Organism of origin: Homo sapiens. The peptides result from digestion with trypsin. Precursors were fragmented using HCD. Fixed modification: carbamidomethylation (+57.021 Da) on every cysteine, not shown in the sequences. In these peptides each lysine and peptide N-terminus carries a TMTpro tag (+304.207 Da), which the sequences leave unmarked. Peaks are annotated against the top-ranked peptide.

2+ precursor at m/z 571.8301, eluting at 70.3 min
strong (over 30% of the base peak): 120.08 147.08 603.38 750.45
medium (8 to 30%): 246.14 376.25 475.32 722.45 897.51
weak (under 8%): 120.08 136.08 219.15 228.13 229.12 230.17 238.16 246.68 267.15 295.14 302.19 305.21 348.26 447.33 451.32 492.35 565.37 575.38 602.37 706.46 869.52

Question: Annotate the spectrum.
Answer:
y1 +Q 147.08
y2 +V 246.14
b1 +A 376.25
b2 +V 475.32
b3 +Q 603.38
b4 +F 750.45
b5 +F 897.51
y2-H2O 228.13
y2-NH3 229.12
a1 348.26
a2 447.33
a3 575.38
a4 722.45
a5 869.52
internal-FF-CO 267.15
internal-FF 295.14
imm F 120.08
cleaved tag 305.21

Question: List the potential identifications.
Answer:
#1 AVQFFVQ | confident, 99%